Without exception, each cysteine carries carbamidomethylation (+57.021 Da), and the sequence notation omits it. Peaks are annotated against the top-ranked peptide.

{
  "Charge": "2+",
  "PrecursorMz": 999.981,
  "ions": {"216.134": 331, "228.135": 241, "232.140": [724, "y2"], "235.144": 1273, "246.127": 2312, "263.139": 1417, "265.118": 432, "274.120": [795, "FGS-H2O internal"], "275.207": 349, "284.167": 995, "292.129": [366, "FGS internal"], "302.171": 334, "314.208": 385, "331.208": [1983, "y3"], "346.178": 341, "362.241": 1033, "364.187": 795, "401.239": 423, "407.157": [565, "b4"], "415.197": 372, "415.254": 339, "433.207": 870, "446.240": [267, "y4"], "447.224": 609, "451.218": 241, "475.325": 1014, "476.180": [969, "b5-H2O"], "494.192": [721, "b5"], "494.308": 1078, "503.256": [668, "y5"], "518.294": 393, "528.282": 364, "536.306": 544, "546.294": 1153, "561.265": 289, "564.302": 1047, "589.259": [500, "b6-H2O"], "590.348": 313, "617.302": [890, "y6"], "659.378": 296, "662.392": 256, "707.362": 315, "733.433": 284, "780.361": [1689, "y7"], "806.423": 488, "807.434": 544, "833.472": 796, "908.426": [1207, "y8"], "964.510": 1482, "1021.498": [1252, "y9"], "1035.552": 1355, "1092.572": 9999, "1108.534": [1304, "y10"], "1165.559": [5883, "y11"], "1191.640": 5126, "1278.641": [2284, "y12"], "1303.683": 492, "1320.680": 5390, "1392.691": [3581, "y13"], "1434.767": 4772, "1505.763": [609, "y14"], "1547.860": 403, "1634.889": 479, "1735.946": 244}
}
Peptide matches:
- SDFGSINLGSLQYNGDVGR, probability 99%
Modifications: none; Explained intensity: 34%; Bonds covered: 14 of 18; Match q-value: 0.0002; From protein: Putative subtilase family protein (NVIE_029250, A0A060HNZ2); Residues: 72-90; Neutral mass: 1997.947 Da; Order not fixed by the main ion series: S1-G4, G18-R19

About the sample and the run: Sample: Nitrososphaera viennensis EN76. Sample conditions: strain: EN76; material: cells; treatment: copper limitation (TETA chelator); time: 13 days; extract: TRIzol protein extract. The digestion used trypsin. Spectrometer: Q Exactive Plus. Note that fragments of known charge are reported as if singly charged.